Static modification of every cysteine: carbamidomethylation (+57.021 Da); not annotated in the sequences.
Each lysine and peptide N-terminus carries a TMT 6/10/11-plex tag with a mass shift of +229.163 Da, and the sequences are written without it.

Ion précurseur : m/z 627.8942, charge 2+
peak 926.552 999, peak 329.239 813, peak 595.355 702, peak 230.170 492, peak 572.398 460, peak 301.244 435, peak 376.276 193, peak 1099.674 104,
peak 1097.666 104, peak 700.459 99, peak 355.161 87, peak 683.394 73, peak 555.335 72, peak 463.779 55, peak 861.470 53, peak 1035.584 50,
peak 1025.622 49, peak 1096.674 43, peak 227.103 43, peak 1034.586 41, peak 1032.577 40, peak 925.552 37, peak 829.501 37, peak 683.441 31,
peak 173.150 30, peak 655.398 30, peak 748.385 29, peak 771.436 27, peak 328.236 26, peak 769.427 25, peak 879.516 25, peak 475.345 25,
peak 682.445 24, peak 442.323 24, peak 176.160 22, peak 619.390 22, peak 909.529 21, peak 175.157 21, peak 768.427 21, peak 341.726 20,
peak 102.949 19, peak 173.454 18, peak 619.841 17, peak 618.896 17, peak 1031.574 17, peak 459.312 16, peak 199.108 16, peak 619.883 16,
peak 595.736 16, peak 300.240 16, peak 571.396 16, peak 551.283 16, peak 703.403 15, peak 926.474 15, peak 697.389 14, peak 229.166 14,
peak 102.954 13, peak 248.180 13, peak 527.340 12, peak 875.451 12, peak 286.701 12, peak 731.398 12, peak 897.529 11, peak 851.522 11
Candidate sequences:
- VPEQPVK: 99%
PTMs: only the fixed ones | Calculated mass: 1253.7749 Da | Share of listed intensity explained: 69% | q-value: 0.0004 | Taxon: Homo sapiens
Matched peaks: internal PE-CO (199.108), internal PE (227.103), cleaved tag (230.170), a1 (301.244), b1 (329.239), internal PEQ (355.161), y1 (376.276), y6++ (463.779), y2 (475.345), a3 (527.340), internal PEQPV (551.283), b3 (555.335), y3 (572.398), p-H2O++ (618.896), a4 (655.398), y4-H2O (682.445), b4 (683.394), y4 (700.459), y5 (829.501), a6 (851.522), b6 (879.516), y6-NH3 (909.529), y6 (926.552)

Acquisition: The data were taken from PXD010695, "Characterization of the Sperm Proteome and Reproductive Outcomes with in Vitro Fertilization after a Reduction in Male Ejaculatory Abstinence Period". The sample derives from Homo sapiens. Recorded for this sample: material: sperm from semen; clinical group: normal. Cleaved with trypsin. Fragmentation was carried out by HCD, with Orbitrap Fusion as the instrument.